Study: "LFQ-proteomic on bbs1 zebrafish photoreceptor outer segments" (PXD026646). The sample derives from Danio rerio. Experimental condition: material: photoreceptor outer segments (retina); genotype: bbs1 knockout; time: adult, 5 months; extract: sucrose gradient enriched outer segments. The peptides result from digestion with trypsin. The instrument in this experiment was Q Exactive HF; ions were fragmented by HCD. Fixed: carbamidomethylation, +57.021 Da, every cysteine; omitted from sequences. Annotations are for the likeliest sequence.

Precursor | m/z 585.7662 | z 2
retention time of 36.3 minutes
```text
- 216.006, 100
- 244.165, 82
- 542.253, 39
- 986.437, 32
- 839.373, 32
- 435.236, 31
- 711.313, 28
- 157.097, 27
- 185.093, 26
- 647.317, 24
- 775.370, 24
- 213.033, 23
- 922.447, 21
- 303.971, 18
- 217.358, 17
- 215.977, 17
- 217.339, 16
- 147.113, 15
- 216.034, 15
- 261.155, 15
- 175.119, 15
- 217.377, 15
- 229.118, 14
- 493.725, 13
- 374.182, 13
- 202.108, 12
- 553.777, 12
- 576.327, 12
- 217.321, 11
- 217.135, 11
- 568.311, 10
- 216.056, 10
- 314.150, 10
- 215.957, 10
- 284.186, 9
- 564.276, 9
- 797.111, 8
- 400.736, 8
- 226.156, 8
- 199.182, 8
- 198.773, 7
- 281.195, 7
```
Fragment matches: 157.097 [a2]; 175.119 [y1]; 185.093 [b2]; 314.150 [b3-H2O]; 435.236 [y3]; 493.725 [y7++]; 542.253 [y8++]; 564.276 [y4]; 647.317 [y5-CH4SO]; 711.313 [y5]; 775.370 [y6-CH4SO]; 839.373 [y6]; 922.447 [y7-CH4SO]; 986.437 [y7]
Sequences that fit:
- SPFQM[Oxidation]EPYR (prob. 99%)
PTMs: oxidation on M5
Molecular formula: C52H75N13O16S
Calculated monoisotopic mass: 1169.5175 Da
Share of listed intensity explained: 40%
Source protein: Aquaporin-4 (aqp4, A0AB13A8Z8)
Observed mass: 1169.518 Da
Stretches of unproven order: P7-Y8